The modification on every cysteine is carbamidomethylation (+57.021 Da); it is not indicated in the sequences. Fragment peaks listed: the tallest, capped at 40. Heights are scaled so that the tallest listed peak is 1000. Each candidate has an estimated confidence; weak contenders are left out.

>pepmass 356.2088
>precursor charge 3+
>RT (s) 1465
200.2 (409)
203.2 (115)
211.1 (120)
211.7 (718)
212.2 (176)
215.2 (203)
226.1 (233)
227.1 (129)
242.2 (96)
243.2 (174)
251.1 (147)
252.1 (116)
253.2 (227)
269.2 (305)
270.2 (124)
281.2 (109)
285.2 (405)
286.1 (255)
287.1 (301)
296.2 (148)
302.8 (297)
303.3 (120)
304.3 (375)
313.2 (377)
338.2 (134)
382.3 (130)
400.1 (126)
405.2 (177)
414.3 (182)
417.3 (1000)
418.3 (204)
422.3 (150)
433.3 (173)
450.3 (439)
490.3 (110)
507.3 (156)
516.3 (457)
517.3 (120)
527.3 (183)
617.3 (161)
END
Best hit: [+43.0058]-RLHTVLER [0.80] or other [0.20]
Annotated peaks:
m/z 304.3: y2
m/z 417.3: y3
m/z 516.3: y4
m/z 617.3: y5
m/z 200.2: b1
m/z 313.2: b2
m/z 450.3: b3
m/z 382.3: b6^2
m/z 296.2: b2-17
m/z 433.3: b3-17
m/z 285.2: a2
m/z 422.3: a3
m/z 418.3: y3 isotope
m/z 517.3: y4 isotope

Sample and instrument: Proteins were digested with trypsin. Ion dissociation was performed by HCD. Fragment masses are of low resolution, good to about 0.5 m/z.